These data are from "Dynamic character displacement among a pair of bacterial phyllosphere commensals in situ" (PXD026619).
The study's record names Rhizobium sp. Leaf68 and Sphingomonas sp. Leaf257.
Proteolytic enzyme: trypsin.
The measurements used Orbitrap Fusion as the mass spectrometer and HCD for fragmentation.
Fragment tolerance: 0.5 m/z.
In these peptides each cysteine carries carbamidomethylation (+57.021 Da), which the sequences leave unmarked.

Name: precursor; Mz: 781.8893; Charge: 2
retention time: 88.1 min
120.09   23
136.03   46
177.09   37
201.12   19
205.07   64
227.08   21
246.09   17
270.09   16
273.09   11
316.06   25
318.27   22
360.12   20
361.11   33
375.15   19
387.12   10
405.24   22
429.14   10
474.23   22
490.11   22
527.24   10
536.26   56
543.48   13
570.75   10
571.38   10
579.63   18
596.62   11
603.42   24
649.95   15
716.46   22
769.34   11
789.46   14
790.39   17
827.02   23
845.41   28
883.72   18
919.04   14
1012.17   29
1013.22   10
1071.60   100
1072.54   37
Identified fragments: 246.09 -> y2; 375.15 -> y3; 490.11 -> y4; 603.42 -> y5; 716.46 -> y6; 845.41 -> y7; 1071.60 -> y9; 536.26 -> y9++; 205.07 -> b2; 318.27 -> b3; 405.24 -> b4; 387.12 -> b4-H2O; 474.23 -> b5-H2O; 571.38 -> b6-H2O; 177.09 -> a2; 120.09 -> immonium F; 1072.54 -> y9 iso1
Match: GFLSSPEEIIDEAR
Probability correct: 95%
Modifications: none
Elemental formula: C68H107N17O25
Precursor neutral mass: 1561.764 Da